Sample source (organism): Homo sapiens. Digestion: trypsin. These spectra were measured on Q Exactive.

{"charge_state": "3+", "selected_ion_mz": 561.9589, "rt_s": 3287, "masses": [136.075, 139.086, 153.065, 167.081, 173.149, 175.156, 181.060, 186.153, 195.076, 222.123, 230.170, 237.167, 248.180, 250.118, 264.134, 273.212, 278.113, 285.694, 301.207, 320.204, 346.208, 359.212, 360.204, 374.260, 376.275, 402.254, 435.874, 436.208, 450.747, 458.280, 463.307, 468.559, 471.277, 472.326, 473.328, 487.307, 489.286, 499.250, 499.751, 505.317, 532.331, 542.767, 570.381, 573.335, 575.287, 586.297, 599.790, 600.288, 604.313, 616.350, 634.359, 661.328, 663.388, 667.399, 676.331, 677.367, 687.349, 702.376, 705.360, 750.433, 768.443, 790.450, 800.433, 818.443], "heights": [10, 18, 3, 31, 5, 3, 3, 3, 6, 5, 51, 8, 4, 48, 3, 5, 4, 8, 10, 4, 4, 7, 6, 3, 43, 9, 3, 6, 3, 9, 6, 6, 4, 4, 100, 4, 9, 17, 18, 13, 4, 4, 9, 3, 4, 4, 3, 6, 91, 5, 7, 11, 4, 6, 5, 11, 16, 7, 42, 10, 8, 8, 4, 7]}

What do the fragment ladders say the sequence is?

The precursor sits at m/z 561.9589 with charge 3+, so the neutral mass is 1682.855 Da.

y ladder, starting at 19.018 for water plus a proton, read from the C-terminus:
y1 376.275: +357.257 = K(+229.16)
y2 473.328: +97.053 = P
y3 570.381: +97.053 = P
Final y -> MH+: 1113.48 = a gap, left open

b ladder as read from the N-terminus, with a proton (1.007) as the base:
b1 301.207: +300.200 = A with the terminal +229.16
b2 402.254: +101.047 = T
b3 489.286: +87.032 = S
b4 604.313: +115.027 = D
b5 705.360: +101.047 = T
b6 818.443: +113.083 = L/I

Between the cleavages of b 818.443 and y 570.381, by the precursor mass: 296.05 = a gap, left open

So far the sequence reads (+229.16)-ATSDTL[296.05]PPK(+229.16), with masses in place of the unread parts. Mass does not tell L from I, so L stands for either.

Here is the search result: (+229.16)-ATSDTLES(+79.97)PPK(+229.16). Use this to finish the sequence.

296.05 Da is ES(+79.97), whose residues add up to 296.041.
The whole peptide comes to 1682.853 Da, against 1682.855 measured.

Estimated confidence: confident
Explained peaks: 376.275: y1; 473.328: y2; 237.167: y2++; 570.381: y3; 285.694: y3++; 301.207: b1; 402.254: b2; 489.286: b3; 604.313: b4; 705.360: b5; 818.443: b6; 320.204: y4-H3PO4++; 768.443: y5-H3PO4; 471.277: b3-H2O; 586.297: b4-H2O; 687.349: b5-H2O; 800.433: b6-H2O; 273.212: a1; 374.260: a2; 677.367: a5; 790.450: a6; 230.170: intact tag